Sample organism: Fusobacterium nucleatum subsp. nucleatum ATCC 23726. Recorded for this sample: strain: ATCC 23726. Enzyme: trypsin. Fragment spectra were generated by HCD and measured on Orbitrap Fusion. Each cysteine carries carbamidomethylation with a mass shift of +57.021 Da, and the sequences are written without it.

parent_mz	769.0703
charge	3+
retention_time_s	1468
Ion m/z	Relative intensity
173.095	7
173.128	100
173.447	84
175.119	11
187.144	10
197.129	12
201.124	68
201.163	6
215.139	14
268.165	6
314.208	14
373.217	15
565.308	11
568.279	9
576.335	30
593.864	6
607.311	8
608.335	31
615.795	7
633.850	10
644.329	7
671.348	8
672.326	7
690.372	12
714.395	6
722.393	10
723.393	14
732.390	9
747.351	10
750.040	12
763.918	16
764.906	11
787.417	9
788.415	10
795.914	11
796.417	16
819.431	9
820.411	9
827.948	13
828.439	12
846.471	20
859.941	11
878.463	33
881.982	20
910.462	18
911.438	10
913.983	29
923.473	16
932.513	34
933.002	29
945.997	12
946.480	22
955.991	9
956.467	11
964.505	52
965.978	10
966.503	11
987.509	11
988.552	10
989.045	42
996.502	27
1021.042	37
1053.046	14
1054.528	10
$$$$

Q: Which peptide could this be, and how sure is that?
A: TVITATQM[Oxidation]LDSM[Oxidation]IKNPRPTR
How sure: 0.99
Could also be: none

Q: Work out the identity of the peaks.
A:
a2 173.128
b2 201.124
y17-64^2 964.505
y18-64^2 1021.042
y15-64^2 878.463
y10^2 608.335
y10-64^2 576.335
y17^2 996.502
y15^2 910.462
y13^2 M+1 796.417
y3 373.217
y6-17 723.393
b3 314.208
y18^2 1053.046
y14^2 859.941
y1 175.119
y17-18^2 987.509
y13^2 795.914
y12^2 722.393

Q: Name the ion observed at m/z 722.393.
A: The peak at m/z 722.393 is the ion y12^2, which here means the last 12 residues (LDSMIKNPRPTR), charge 2+.